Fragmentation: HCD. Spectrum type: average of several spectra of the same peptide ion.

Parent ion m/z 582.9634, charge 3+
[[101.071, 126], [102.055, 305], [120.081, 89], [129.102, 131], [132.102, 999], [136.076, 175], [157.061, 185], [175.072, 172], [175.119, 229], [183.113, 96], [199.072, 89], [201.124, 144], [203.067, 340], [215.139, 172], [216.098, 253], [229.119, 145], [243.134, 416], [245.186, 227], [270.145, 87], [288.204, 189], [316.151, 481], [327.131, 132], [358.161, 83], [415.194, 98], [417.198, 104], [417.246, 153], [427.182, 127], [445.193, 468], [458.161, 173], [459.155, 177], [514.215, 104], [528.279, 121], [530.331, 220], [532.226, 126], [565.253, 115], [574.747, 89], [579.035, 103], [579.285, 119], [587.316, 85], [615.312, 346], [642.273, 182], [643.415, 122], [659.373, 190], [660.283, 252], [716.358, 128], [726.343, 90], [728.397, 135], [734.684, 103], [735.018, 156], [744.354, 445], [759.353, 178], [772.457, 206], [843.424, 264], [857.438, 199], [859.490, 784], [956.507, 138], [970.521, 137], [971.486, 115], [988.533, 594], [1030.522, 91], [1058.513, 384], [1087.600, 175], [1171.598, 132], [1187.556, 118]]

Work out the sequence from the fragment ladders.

The neutral mass calculated from the precursor m/z 582.9634 and charge 3+ is 1745.868 Da.

y ions: C-terminus first, starting mass water plus a proton (19.018):
y1 132.102: +113.084 = L/I
y2 245.186: +113.084 = L/I
y? 659.373: +414.187 = a stretch of undetermined residues
y? 772.457: +113.084 = L/I
y? 859.490: +87.033 = S
y? 988.533: +129.043 = E
y? 1087.600: +99.067 = V
Subtract the last y ion from the whole peptide (MH+): 659.28 = a stretch of undetermined residues

b ladder, starting at 1.007 for a proton, read from the N-terminus:
b2 203.067: +202.060 = a gap that fits A + M, or C + V, or D + S (order open)
b3 316.151: +113.084 = L/I
b4 445.193: +129.042 = E
b5 532.226: +87.033 = S
b6 660.283: +128.057 = Q
b7 759.353: +99.070 = V

These steps get as far as <202.060>LESQVESL<414.187>LL, leaving the gaps open. Read L as L or I.

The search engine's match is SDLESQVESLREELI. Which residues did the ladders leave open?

SD accounts for the 202.060 gap (calc. 202.059).
REE accounts for the 414.187 gap (calc. 414.186).
The peptide's calculated mass is 1745.868 Da.

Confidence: high
Identified fragments:
ion	m/z
y1	132.10
y2	245.19
y5	659.37
y6	772.46
y7	859.49
y8	988.53
y9	1087.60
b2	203.07
b3	316.15
b4	445.19
b5	532.23
b6	660.28
b7	759.35
y8-18	970.52
b4-18	427.18
b5-18	514.22
b6-18	642.27
a2	175.07
a4	417.20
int SL-18	183.11
int SL	201.12
int LE-28	215.14
int SQ	216.10
int DL	229.12
int LE	243.13
int DLE	358.16
int REE	415.19
int LREE	528.28
Q immonium	101.07
E immonium	102.06